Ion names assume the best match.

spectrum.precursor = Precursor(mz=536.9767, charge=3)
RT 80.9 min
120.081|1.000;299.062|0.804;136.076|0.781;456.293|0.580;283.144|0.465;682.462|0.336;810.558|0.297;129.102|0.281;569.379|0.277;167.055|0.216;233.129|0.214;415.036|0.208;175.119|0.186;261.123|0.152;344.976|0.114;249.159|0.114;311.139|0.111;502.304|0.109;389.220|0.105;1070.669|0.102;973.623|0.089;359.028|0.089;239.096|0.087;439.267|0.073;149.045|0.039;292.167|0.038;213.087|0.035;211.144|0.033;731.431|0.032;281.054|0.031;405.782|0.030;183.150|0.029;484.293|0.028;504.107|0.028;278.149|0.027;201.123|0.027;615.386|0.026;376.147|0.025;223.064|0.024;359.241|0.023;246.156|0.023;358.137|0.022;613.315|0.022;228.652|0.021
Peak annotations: 175.119: y1, 246.156: y2, 359.241: y3, 456.293: y4, 228.652: y4²⁺, 569.379: y5, 682.462: y6, 810.558: y7, 405.782: y7²⁺, 973.623: y8, 1070.669: y9, 731.431: y12²⁺, 311.139: b2, 439.267: y4-NH3, 283.144: a2, 183.150: int. LP-CO, 211.144: int. LP, 213.087: int. DP, 233.129: int. PY-CO, 261.123: int. PY, 292.167: int. YK, 389.220: int. PYK, 502.304: int. PYKL, 615.386: int. PYKLL, 120.081: immonium F, 136.076: immonium Y
Likeliest peptide: FYIDPYKLLPLAR
P(correct): 99%
Mods: none; Molecular formula: C80H121N17O18; Intensity explained: 70%; Bonds covered: 11 of 12; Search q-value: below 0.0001; Source protein: H/ACA ribonucleoprotein complex subunit (DPMN_036703, A0A9D4MBB8)

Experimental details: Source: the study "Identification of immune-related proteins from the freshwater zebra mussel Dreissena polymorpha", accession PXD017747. Sample organism: Dreissena polymorpha. enzyme=trypsin. Instrument | Q Exactive HF.